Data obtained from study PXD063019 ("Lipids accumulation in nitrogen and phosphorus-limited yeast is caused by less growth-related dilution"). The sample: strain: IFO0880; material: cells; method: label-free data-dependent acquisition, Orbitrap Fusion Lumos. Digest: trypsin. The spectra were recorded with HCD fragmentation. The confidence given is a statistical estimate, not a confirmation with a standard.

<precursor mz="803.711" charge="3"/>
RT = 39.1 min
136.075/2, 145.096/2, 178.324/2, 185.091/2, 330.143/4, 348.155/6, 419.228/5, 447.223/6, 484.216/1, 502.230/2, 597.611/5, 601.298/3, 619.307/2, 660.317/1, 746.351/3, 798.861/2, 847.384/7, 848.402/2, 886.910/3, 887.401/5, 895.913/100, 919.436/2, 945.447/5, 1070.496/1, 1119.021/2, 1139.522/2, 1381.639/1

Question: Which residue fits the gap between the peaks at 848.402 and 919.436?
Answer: Gap of 71.034 observed, consistent with residue mass 71.037 for alanine (A).

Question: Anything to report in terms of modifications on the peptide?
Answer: No, none to report.

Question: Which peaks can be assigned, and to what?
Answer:
ion	m/z
y5	660.317
y7	848.402
y8	919.436
y10	1139.522
y15^2	798.861
y16^2	847.384
y17^2	895.913
y18^2	945.447
y20^2	1070.496
y21^2	1119.021
y21^3	746.351
b6	619.307
y17-18^2	886.910
y17-17^2	887.401
b5-18	502.230
b6-18	601.298
a2	145.096
internal-PS	185.091
internal-PSY-18	330.143
internal-PSY	348.155
internal-PSYV	447.223
immonium Y	136.075

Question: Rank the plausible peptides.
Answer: TAPSYVPPSQGGQGYASTSHFNR 99%